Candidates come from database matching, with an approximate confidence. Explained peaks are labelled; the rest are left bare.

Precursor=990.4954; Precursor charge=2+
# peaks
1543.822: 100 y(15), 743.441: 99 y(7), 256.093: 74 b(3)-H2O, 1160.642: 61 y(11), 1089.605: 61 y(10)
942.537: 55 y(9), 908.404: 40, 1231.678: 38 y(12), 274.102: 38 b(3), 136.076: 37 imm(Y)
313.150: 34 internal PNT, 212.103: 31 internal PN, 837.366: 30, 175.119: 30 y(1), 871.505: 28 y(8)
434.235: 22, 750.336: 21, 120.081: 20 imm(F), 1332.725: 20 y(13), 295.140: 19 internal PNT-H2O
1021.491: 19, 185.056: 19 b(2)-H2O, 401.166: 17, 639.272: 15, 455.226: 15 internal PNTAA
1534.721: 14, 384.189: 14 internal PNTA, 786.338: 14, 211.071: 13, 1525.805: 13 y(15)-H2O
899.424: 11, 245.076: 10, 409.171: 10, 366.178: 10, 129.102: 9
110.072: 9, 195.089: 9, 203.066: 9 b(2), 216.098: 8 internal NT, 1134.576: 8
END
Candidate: N[Deamidated]SAYPNTAAFAQPSGLTLR
ID confidence: 0.95
Mods: deamidation on N1
Calculated mass: 1978.9749 Da
Error: +0.7 ppm
Matched intensity: 74%
Precursor neutral mass: 1978.976 Da

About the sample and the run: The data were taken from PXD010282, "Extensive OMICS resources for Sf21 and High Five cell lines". Species listed for the study: Spodoptera frugiperda and Trichoplusia ni. The protease used was trypsin. Charge deconvolution was applied to those fragments whose charge was readable.